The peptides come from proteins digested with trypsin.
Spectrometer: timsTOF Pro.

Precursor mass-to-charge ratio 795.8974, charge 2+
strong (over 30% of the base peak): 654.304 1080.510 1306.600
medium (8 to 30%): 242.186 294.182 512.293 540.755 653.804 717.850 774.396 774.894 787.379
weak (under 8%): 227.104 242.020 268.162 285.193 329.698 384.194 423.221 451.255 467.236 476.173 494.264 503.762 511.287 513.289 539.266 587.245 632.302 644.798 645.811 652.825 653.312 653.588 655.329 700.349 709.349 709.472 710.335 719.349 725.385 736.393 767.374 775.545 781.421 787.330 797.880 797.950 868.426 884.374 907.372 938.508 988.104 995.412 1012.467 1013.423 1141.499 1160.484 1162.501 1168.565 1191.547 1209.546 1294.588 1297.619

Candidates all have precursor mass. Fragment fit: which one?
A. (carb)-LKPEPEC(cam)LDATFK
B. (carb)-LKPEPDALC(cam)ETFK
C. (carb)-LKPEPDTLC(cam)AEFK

Chosen: C ((carb)-LKPEPDTLC(cam)AEFK).

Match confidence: 0.85
Fragment assignments: int PE = 227.104; b2-NH3 = 268.162; b2 = 285.193; y2 = 294.182; y6++ = 384.194; y3 = 423.221; y4 = 494.264; b4 = 511.287; y9++ = 540.755; y11-H2O++ = 644.798; int PEPDTL = 653.312; y11++ = 653.804; y5 = 654.304; y12-NH3++ = 709.349; y12++ = 717.850; y6 = 767.374; p-NH3++ = 787.379; y7 = 868.426; y9 = 1080.510; b10 = 1168.565; y10-H2O = 1191.547; y10 = 1209.546; b11 = 1297.619; y11 = 1306.600